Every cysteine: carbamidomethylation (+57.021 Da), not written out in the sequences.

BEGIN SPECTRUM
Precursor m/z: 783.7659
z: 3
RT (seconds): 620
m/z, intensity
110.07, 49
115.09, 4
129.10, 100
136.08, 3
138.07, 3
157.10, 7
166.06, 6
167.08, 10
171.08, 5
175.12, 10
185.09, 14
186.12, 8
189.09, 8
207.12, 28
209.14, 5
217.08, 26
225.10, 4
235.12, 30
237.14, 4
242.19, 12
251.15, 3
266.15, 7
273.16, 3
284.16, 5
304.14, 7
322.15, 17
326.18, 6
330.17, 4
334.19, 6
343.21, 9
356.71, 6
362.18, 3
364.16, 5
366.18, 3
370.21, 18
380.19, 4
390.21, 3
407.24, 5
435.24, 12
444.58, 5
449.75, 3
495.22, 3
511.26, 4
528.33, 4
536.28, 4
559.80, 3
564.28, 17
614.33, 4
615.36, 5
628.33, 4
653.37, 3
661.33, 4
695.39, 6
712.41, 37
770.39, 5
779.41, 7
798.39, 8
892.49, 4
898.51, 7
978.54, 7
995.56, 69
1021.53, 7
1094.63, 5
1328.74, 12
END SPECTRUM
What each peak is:
y1	175.12
y3	343.21
y5	528.33
y6	615.36
y7	712.41
y7 2+	356.71
y9	898.51
y10	995.56
y11	1094.63
y13	1328.74
b2	217.08
b3	330.17
b7	779.41
b7 2+	390.21
b8	892.49
b9	1021.53
b10 2+	559.80
b11 2+	628.33
y3-NH3	326.18
y7-NH3	695.39
y10-NH3	978.54
a2	189.09
int PS-CO	157.10
int PS-H2O	167.08
int PS	185.09
int GK	186.12
int PH-CO	207.12
int HV-CO	209.14
int SH	225.10
int PH	235.12
int HV	237.14
int LK	242.19
int HI	251.15
int VPS-H2O	266.15
int SGK	273.16
int VPS	284.16
int PSH-H2O	304.14
int PSH	322.15
int PHV	334.19
int HIE-H2O	362.18
int EPH	364.16
int PSGK	370.21
int HIE	380.19
int PSHI	435.24
int PSHIE	564.28
int PSHIEP	661.33
immonium H	110.07
Peptide call: TDLKPSHIEPHVPSVPSGKPAR
P(correct): 0.99
Not ruled out: -
Modified residues: none
Theoretical neutral mass: 2348.2601 Da
Precursor error: +6.7 ppm
Intensity explained: 76%
Bond coverage: 14 of 21
Measured neutral mass: 2348.276 Da
Peptide ends: one end was not made by the enzyme
Order not shown by the fragments: T1-D2, K4-H7, S14-V15, G18-K19, P20-A21

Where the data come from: The study's record names Rattus norvegicus and Clonorchis sinensis. Sample details: time: adult stage. Digested with trypsin. Instrument for these spectra: LTQ Orbitrap Elite.